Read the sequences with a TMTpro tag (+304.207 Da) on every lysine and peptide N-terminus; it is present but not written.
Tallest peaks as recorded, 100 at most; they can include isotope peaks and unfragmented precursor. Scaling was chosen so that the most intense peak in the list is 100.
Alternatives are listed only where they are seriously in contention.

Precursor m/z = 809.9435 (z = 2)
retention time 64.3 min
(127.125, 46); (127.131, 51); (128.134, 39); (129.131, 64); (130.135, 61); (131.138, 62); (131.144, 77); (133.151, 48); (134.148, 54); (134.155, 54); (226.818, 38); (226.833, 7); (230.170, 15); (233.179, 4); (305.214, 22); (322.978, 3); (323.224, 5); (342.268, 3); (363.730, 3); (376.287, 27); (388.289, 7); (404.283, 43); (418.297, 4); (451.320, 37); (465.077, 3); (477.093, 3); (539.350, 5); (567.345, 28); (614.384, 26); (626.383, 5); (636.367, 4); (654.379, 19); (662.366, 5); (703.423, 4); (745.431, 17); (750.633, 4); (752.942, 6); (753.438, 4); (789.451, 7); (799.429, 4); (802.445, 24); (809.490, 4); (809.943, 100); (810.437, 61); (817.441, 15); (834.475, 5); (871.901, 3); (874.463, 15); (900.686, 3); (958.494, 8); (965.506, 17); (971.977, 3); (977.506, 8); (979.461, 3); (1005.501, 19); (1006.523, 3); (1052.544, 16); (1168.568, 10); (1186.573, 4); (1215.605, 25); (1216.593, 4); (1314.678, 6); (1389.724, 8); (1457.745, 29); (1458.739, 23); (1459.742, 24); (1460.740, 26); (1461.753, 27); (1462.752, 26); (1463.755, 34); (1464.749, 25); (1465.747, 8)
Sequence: VYSYGMYK
How sure: very strong
Precursor mass error: +0.2 ppm; Explained intensity: 70%; Protein's organism: Bdellovibrio bacteriovorus; Precursor neutral mass: 1617.872 Da
Peak assignments: 451.320: y1 | 614.384: y2 | 745.431: y3 | 802.445: y4 | 965.506: y5 | 1052.544: y6 | 1215.605: y7 | 404.283: b1 | 567.345: b2 | 654.379: b3 | 817.441: b4 | 874.463: b5 | 1005.501: b6 | 1168.568: b7 | 636.367: b3-H2O | 799.429: b4-H2O | 376.287: a1 | 539.350: a2 | 626.383: a3 | 789.451: a4 | 977.506: a6 | 809.943: parent++ | 305.214: intact tag | 127.125: reporter ion | 127.131: reporter ion | 128.134: reporter ion | 129.131: reporter ion | 130.135: reporter ion | 131.138: reporter ion | 131.144: reporter ion | 133.151: reporter ion | 134.148: reporter ion | 134.155: reporter ion

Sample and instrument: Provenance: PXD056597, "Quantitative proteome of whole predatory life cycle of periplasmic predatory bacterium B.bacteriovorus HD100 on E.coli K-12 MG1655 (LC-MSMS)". Material from Bdellovibrio bacteriovorus HD100 was analysed. enzyme=trypsin. The measurements were made on Orbitrap Fusion Lumos.